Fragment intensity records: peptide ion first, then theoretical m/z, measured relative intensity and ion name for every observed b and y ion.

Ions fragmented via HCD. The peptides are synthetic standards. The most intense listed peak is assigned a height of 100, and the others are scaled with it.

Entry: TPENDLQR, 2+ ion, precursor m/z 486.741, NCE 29
175.1190; 7 "y1"
199.1077; 16 "b2"
303.1775; 6 "y2"
328.1503; 3 "b3"
416.2616; 11 "y3"
436.2170; 100 "y7 2+"
442.1932; 1 "b4"
531.2885; 8 "y4"
557.2202; 2 "b5"
645.3315; 32 "y5"
670.3043; 1 "b6"
774.3741; 40 "y6"
871.4268; 12 "y7"

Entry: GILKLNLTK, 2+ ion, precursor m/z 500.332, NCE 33
147.1128; 100 "y1"
171.1128; 70 "b2"
248.1605; 43 "y2"
284.1969; 11 "b3"
358.7369; 19 "y6 2+"
415.2789; 55 "y7 2+"
475.2875; 17 "y4"
525.3759; 8 "b5"
588.3715; 70 "y5"
639.4188; 13 "b6"
716.4665; 62 "y6"
752.5029; 18 "b7"
829.5505; 78 "y7"

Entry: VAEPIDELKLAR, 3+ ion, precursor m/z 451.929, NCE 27
171.1128; 24 "b2"
175.1190; 2 "y1"
246.1561; 2 "y2"
300.1554; 4 "b3"
300.7132; 1 "y5 2+"
359.2401; 5 "y3"
365.2345; 1 "y6 2+"
422.7480; 12 "y7 2+"
479.2900; 7 "y8 2+"
487.3351; 6 "y4"
527.8164; 100 "y9 2+"
592.3377; 13 "y10 2+"
600.4191; 4 "y5"
627.8563; 25 "y11 2+"
729.4617; 5 "y6"
844.4887; 15 "y7"
957.5728; 3 "y8"
1054.6255; 6 "y9"

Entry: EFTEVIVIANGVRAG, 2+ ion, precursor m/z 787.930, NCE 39
277.1183; 27 "b2"
303.1775; 15 "y3"
378.1660; 27 "b3"
459.2674; 30 "y5"
573.3104; 33 "y6"
644.3475; 59 "y7"
757.4315; 73 "y8"
856.4999; 100 "y9"
969.5840; 97 "y10"
1068.6523; 31 "y11"

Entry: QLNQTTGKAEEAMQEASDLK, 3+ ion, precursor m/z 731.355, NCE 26
147.1128; 4 "y1"
242.1499; 9 "b2"
260.1969; 14 "y2"
356.1928; 5 "b3"
375.2238; 3 "y3"
395.7007; 3 "y7 2+"
461.2209; 4 "y8 2+"
462.2558; 5 "y4"
484.2514; 1 "b4"
496.7395; 1 "y9 2+"
533.2930; 10 "y5"
561.2608; 1 "y10 2+"
600.7964; 2 "b11 2+"
636.3149; 5 "b12 2+"
662.3356; 15 "y6"
725.3481; 100 "y13 2+"
753.8589; 6 "y14 2+"
765.8645; 1 "b14 2+"
790.3941; 18 "y7"
804.3827; 11 "y15 2+"
854.9066; 14 "y16 2+"
918.9359; 5 "y17 2+"
921.4346; 16 "y8"
966.9338; 3 "b18 2+"
975.9573; 31 "y18 2+"
992.4717; 12 "y9"
1032.4993; 4 "y19 2+"
1121.5143; 5 "y10"
1250.5569; 3 "y11"
1321.5940; 3 "y12"

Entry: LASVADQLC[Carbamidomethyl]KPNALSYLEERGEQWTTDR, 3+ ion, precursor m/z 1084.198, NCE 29
175.1190; 48 "y1"
185.1284; 9 "b2"
272.1605; 33 "b3"
574.7758; 9 "y9 2+"
685.3515; 22 "b7"
885.4081; 9 "y14 2+"
977.4687; 12 "y16 2+"
992.4432; 13 "y8"
1083.0165; 100 "y18 2+"
1147.0640; 27 "y19 2+"
1227.0793; 47 "y20 2+"
1283.6213; 17 "y21 2+"
1347.6506; 22 "y22 2+"

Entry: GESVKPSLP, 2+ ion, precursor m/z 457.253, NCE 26
116.0706; 100 "y1"
187.0713; 20 "b2"
413.2395; 8 "y4"
685.3515; 9 "b7"
727.4349; 18 "y7"
798.4356; 63 "b8"